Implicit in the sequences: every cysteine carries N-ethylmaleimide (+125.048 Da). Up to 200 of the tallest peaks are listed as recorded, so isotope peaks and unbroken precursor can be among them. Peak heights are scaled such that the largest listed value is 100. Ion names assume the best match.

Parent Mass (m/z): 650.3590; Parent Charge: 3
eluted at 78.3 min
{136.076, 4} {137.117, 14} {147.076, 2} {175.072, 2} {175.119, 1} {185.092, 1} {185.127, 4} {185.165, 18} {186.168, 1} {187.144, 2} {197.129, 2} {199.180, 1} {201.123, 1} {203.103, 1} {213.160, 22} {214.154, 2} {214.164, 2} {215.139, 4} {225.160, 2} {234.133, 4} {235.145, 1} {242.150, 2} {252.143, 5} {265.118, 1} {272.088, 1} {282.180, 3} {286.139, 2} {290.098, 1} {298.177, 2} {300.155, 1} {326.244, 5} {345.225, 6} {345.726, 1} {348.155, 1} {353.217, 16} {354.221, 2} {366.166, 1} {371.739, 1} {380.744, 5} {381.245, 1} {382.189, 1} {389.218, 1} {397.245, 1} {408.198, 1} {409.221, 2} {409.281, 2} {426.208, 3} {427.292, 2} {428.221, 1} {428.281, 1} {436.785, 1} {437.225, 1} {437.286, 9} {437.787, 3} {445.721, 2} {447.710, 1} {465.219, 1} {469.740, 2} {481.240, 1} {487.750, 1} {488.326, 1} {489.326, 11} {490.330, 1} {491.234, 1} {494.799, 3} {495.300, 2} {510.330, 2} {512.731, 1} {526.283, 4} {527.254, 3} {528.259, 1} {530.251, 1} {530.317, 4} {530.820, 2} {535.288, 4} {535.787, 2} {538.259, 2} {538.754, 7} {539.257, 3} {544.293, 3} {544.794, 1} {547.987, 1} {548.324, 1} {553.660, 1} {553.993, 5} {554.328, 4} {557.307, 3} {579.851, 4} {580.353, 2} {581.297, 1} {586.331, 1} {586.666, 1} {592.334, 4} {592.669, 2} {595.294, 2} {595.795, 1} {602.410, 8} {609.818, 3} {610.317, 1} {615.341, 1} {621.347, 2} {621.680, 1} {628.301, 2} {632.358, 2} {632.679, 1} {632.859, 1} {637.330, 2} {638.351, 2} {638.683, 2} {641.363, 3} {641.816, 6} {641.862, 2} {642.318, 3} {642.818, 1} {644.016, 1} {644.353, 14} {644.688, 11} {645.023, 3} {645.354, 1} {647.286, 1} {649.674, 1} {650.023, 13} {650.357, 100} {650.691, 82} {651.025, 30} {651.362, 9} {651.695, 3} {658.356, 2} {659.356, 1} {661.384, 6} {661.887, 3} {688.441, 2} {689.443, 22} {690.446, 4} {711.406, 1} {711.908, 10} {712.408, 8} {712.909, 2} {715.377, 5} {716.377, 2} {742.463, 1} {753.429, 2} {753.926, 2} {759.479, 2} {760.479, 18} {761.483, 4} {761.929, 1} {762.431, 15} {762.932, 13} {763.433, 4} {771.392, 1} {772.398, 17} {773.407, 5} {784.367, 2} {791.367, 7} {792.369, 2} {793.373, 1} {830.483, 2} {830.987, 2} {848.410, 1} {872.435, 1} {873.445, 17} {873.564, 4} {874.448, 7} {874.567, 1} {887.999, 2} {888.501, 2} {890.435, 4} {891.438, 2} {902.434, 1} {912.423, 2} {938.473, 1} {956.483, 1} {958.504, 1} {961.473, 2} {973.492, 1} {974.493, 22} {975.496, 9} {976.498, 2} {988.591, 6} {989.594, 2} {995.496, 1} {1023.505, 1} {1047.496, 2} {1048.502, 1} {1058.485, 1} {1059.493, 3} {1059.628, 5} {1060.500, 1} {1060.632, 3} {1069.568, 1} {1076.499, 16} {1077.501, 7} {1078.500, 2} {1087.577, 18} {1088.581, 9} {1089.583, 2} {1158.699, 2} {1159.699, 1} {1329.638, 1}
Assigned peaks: 136.076: imm(Y), 147.076: a2, 175.072: b2, 185.092: internal TT-H2O, 185.127: y1, 201.123: internal SL, 203.103: internal TT, 252.143: internal DK(+8), 265.118: internal TY, 272.088: b3-H2O, 286.139: internal VAD, 290.098: b3, 300.155: internal ADL, 345.225: y6^2+, 345.726: y6^2+ iso1, 348.155: internal TTY-H2O, 353.217: y3, 354.221: y3 iso1, 366.166: internal TTY, 371.739: y7-H2O^2+, 380.744: y7^2+, 381.245: y7^2+ iso1, 408.198: b4-H2O, 426.208: b4, 428.281: y8-H2O^2+, 437.286: y8^2+, 437.787: y8^2+ iso1, 445.721: b8^2+, 481.240: b9^2+, 489.326: y4, 490.330: y4 iso1, 494.799: y9^2+, 495.300: y9^2+ iso1, 527.254: b5, 528.259: b5 iso1, 530.317: y10^2+, 530.820: y10^2+ iso1, 538.754: b10^2+, 539.257: b10^2+ iso1, 553.993: y15^3+, 554.328: y15^3+ iso1, 579.851: y11^2+, 580.353: y11^2+ iso1, 592.334: y16^3+, 592.669: y16^3+ iso1, 595.294: b11^2+, 595.795: b11^2+ iso1, 602.410: y5, 621.347: y17^3+, 621.680: y17^3+ iso1, 628.301: b6, 644.353: parent-H2O^3+, 644.688: parent-H2O^3+ iso1, 645.023: parent-H2O^3+ iso2, 645.354: parent-H2O^3+ iso3, 650.357: parent^3+, 650.691: parent^3+ iso1, 651.025: parent^3+ iso2, 651.362: parent^3+ iso3, 661.384: y12^2+, 661.887: y12^2+ iso1, 689.443: y6, 690.446: y6 iso1, 711.908: y13^2+, 712.408: y13^2+ iso1, 712.909: y13^2+ iso2, 742.463: y7-H2O, 753.429: y14-H2O^2+, 753.926: y14-H2O^2+ iso1, 760.479: y7, 761.483: y7 iso1, 762.431: y14^2+, 762.932: y14^2+ iso1, 763.433: y14^2+ iso2, 791.367: b7, 792.369: b7 iso1, 793.373: b7 iso2, 830.483: y15^2+, 830.987: y15^2+ iso1, 873.564: y8, 874.567: y8 iso1, 887.999: y16^2+, 888.501: y16^2+ iso1, 890.435: b8, 891.438: b8 iso1, 961.473: b9, 988.591: y9, 989.594: y9 iso1, 1048.502: a10, 1058.485: b10-H2O, 1059.628: y10, 1060.632: y10 iso1, 1076.499: b10, 1077.501: b10 iso1, 1078.500: b10 iso2, 1158.699: y11, 1159.699: y11 iso1, 1329.638: b13-H2O
Candidates, best first: {"SSDK(+8)TTYVADLASLK(+8)PAR(+10)": 0.99}
Modified residues: a heavy SILAC label on K4, a heavy SILAC label on K15 and a heavy SILAC label on R18
Monoisotopic mass: 1948.0476 Da
Cleavages seen: 16 of 17
From protein: Dolichyl-diphosphooligosaccharide--protein glycosyltransferase subunit 2 (OstDelta, Q7K110)
Position in protein: 333-350
Neutral mass: 1948.055 Da

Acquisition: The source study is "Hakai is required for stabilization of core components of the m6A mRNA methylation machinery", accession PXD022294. Sample from Drosophila melanogaster. Sample conditions: strain: S2R+; material: cells; silac mix: Hakai knockdown (heavy) vs lacZ control knockdown (light), forward. The sample was digested using trypsin. Instrument used: Q Exactive Plus. Fragmentation used: HCD.